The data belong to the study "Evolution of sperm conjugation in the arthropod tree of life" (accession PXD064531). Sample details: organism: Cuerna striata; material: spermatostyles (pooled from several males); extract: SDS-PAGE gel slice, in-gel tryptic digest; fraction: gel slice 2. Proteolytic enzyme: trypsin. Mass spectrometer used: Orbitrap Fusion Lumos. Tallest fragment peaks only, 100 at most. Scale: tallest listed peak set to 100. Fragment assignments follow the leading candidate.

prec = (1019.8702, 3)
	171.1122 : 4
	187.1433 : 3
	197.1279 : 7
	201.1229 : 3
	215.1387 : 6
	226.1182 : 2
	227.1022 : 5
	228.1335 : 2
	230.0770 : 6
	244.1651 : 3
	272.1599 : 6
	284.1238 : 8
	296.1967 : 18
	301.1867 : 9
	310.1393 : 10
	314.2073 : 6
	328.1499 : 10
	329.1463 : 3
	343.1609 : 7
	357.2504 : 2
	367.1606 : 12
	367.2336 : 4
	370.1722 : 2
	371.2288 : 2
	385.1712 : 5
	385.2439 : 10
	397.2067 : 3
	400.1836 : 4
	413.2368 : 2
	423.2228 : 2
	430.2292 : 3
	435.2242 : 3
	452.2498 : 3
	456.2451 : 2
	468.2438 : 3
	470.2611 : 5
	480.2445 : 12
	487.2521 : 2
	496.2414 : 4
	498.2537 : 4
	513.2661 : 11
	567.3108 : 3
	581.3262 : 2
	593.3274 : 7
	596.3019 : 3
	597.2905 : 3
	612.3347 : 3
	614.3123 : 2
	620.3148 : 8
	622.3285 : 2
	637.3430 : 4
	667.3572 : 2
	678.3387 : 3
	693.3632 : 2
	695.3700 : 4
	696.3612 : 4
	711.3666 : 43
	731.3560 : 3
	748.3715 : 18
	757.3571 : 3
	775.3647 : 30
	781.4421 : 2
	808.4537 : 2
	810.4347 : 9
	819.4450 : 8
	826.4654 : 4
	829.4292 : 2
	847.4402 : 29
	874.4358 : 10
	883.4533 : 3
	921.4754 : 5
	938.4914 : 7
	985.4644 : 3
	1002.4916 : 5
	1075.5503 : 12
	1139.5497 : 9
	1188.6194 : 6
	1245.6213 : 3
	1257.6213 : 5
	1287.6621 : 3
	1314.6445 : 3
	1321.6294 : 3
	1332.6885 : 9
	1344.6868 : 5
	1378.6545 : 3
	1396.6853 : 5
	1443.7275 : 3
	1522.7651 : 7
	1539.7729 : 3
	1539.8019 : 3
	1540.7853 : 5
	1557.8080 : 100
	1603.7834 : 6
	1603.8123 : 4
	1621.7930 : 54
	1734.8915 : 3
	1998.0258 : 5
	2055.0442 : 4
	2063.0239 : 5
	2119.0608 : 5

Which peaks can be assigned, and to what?
a2 at 187.14, b2-H2O at 197.13, b2 at 215.14, y2 at 244.17, int TVA at 272.16, int GPE at 284.12, b3-H2O at 296.20, y3 at 301.19, int PET-H2O at 310.14, b3 at 314.21, int PET at 328.15, int VDN at 329.15, int DNI at 343.16, a4 at 357.25, b4-H2O at 367.23, int PQGS at 370.17, int TVAV at 371.23, int GPET at 385.17, b4 at 385.24, int LGPE at 397.21, int AVDN at 400.18, y4 at 430.23, int DNIL at 456.25, y5-CH4SO at 513.27, b6-H2O at 581.33, y6-CH4SO at 614.31, int PQGSLH at 620.31, b7-H2O at 695.37, b7-NH3 at 696.36, y7-CH4SO at 711.37, y7-H2O at 757.36, y7 at 775.36, b8-H2O at 808.45, y8-CH4SO at 810.43, b8 at 826.47, y8 at 874.44, y9-CH4SO at 938.49, y9-NH3 at 985.46, y9 at 1002.49, y10-CH4SO at 1075.55, y10 at 1139.55, y13-CH4SO at 1332.69, y13 at 1396.69, y15-CH4SO at 1557.81, y15-H2O at 1603.78, y15 at 1621.79, y16 at 1734.89, y19-CH4SO at 1998.03, y20-CH4SO at 2055.04, y20 at 2119.06

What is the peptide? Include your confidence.
LTVAVDNILGPETIPQGSLHQVPTM(ox)EGPK
Reliability: almost certain, 99%

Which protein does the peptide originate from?
Beta-glucuronidase (g.39279, A0A1B6FKQ2, Cuerna arida), residues 186 to 214.

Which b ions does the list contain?
b2, b3, b4 and b8.

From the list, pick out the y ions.
y2, y3, y4, y7, y8, y9, y10, y13, y15, y16 and y20.